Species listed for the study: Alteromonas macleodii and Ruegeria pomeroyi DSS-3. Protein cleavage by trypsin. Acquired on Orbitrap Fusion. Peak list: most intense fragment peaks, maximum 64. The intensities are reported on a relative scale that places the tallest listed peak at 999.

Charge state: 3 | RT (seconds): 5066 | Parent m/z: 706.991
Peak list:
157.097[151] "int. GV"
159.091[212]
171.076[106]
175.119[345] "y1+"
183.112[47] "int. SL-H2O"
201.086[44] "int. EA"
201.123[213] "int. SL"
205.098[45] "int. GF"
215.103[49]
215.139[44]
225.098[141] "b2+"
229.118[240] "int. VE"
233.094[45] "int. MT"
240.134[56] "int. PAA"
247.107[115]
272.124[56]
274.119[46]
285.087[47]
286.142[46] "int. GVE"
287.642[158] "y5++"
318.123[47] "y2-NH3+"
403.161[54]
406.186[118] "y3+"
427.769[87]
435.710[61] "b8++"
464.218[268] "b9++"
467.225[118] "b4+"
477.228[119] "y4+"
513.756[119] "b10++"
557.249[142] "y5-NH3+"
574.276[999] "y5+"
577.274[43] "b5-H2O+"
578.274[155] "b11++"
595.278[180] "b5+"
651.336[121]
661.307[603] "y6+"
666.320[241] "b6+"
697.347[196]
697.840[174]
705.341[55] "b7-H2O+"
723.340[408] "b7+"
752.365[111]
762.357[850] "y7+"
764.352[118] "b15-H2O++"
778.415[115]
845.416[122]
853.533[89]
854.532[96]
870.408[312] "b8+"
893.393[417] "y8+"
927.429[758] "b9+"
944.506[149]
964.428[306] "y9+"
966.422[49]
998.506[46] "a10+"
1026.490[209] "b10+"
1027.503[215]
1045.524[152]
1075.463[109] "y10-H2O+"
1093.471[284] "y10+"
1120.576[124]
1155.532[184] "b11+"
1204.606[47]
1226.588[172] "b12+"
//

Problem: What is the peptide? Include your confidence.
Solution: HSLEQAGFGVEAMTSPAAC[+57.0215]R (confidence 0.99)

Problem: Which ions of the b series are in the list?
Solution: b2, b4, b5, b6, b7, b8, b9, b10, b11 and b12.

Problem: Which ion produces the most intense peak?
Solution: m/z 574.276 is assigned as y5+, that is, the last 5 residues (PAACR), charge 1+.

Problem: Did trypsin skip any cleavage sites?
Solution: None present.